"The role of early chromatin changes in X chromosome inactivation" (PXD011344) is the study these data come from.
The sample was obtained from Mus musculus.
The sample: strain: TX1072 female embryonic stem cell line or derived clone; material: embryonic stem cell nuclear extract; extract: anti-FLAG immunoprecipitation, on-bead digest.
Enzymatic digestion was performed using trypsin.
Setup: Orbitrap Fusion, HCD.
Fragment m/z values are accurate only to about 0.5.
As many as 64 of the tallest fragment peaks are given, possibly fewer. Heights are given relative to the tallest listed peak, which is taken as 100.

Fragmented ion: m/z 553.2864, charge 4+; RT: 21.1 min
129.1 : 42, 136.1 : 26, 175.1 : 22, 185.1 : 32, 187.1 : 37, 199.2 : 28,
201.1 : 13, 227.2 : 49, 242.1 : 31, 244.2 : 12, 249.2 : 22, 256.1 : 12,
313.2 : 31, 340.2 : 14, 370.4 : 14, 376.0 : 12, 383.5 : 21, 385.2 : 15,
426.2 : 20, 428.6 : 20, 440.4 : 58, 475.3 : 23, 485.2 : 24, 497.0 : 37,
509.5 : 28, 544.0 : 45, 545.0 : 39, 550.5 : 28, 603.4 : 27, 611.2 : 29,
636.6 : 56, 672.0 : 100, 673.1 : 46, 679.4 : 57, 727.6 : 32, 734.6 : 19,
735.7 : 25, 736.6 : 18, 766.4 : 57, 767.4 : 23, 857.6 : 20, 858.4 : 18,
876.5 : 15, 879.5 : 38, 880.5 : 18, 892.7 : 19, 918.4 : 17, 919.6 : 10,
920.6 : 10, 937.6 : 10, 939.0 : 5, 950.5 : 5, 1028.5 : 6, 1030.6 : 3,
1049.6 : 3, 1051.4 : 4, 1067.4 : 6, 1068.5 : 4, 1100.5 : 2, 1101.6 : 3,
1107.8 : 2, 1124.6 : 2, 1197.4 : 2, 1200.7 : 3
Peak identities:
1028.5: y8
550.5: y9^2
1200.7: y10
636.6: y11^2
672.0: y12^2
735.7: y13^2
857.6: y15^2
892.7: y16^2
242.1: b2
313.2: b3
426.2: b4
249.2: b5^2
611.2: b6
129.1: y1-H2O
497.0: b10-H2O^2 or b5
Shortlist: {"LQALANEQAATAHEVEKMQK": "99%"}
Chemical formula: C93H156N28O32S
Error: +0.2 ppm
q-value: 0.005
Organism: Mus musculus
Neutral mass: 2209.116 Da
Order not shown by the fragments: L1-Q2, H13-K20